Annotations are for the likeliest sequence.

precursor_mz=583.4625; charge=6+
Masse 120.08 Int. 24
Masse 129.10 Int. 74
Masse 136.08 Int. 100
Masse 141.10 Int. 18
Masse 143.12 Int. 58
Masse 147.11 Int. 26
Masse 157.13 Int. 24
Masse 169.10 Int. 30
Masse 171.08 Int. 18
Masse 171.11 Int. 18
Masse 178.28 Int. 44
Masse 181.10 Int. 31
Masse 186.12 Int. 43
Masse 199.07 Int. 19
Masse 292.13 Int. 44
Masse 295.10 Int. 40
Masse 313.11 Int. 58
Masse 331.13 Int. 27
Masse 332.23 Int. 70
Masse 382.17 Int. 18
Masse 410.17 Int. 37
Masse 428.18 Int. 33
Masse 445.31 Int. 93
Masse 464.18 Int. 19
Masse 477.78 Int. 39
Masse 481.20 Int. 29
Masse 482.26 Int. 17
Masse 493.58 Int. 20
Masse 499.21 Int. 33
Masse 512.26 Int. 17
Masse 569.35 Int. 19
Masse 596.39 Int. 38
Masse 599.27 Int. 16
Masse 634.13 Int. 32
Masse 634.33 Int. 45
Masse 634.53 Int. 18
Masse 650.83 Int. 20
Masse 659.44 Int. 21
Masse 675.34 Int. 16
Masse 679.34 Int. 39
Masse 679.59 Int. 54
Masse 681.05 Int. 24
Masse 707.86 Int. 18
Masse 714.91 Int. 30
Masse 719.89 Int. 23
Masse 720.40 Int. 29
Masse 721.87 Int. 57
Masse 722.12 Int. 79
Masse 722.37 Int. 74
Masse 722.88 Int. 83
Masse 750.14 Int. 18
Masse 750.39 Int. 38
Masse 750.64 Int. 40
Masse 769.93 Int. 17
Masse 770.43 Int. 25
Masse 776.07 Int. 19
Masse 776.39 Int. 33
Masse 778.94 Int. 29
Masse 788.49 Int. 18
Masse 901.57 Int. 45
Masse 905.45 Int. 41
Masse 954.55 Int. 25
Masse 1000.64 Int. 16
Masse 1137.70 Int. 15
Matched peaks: 147.11 = y1 +K; 332.23 = y3 +GK; 445.31 = y4 +I; 659.44 = y6 +TL; 788.49 = y7 +E; 901.57 = y8 +I; 1000.64 = y9 +V; 1137.70 = y10 +H; 569.35 = y10 2+; 714.91 = y12 2+ +YQ; 778.94 = y13 2+ +Q; 776.07 = y20 3+; 905.45 = y23 3+ +DC(cam)L; 331.13 = b3 +ESN; 428.18 = b4 +P; 499.21 = b5 +A; 129.10 = y1-H2O; 769.93 = y13-H2O 2+; 770.43 = y13-NH3 2+; 199.07 = b2-H2O; 313.11 = b3-H2O; 410.17 = b4-H2O; 481.20 = b5-H2O; 136.08 = immonium Y
Possible peptides:
1) ESNPALGIDC(cam)LHKGSNDMQYQHVIETLIGKK: 0.99
Mods: carbamidomethylation on C10
Calculated monoisotopic mass: 3494.7286 Da
Precursor mass error: +0.8 ppm
Bond coverage: 15 of 30
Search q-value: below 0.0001
From protein: T-complex protein 1 subunit epsilon (Cct5, P80316)

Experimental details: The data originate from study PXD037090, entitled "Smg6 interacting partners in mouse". The origin of the sample is Mus musculus. The digestion used trypsin. Fragmentation was carried out by HCD, with LTQ Orbitrap Elite as the instrument.